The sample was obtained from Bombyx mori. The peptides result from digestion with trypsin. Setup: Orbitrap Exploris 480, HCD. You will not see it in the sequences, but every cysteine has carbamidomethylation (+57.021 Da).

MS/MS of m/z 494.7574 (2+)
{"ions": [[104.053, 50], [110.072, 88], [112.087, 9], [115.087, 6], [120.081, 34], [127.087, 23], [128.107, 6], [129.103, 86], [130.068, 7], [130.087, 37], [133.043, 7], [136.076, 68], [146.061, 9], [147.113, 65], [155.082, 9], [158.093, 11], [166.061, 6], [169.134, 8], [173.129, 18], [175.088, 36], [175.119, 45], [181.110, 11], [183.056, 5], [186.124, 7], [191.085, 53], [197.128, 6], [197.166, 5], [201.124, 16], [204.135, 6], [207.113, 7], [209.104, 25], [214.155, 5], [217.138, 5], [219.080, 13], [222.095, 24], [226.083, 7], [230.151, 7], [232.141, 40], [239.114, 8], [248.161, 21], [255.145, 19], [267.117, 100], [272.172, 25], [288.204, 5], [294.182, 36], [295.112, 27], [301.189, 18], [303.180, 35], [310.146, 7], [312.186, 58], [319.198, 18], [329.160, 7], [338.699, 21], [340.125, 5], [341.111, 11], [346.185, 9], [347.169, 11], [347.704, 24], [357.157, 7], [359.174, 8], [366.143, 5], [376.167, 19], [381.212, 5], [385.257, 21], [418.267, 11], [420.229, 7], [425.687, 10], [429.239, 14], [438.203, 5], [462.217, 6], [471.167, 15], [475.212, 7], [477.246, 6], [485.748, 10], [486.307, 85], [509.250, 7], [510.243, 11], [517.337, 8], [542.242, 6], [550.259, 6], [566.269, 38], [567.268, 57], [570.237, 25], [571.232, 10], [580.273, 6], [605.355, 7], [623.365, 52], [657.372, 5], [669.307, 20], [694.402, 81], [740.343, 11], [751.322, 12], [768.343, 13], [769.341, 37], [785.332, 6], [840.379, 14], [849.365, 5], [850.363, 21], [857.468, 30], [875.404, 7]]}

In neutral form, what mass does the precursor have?
987.500 Da, found by subtracting 1.00728 from the m/z and multiplying the difference by 2.

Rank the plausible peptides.
* MYAHTLPR | 99%

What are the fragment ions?
175.119 y1
272.172 y2
385.257 y3
486.307 y4
623.365 y5
312.186 y5 2+
694.402 y6
347.704 y6 2+
857.468 y7
429.239 y7 2+
295.112 b2
359.174 b6 2+
158.093 y1-NH3
255.145 y2-NH3
605.355 y5-H2O
303.180 y5-H2O 2+
338.699 y6-H2O 2+
420.229 y7-H2O 2+
267.117 a2
485.748 precursor-H2O 2+
181.110 internal AH-CO
209.104 internal AH
239.114 internal HT
104.053 imm. M
110.072 imm. H
112.087 imm. R-NH3
136.076 imm. Y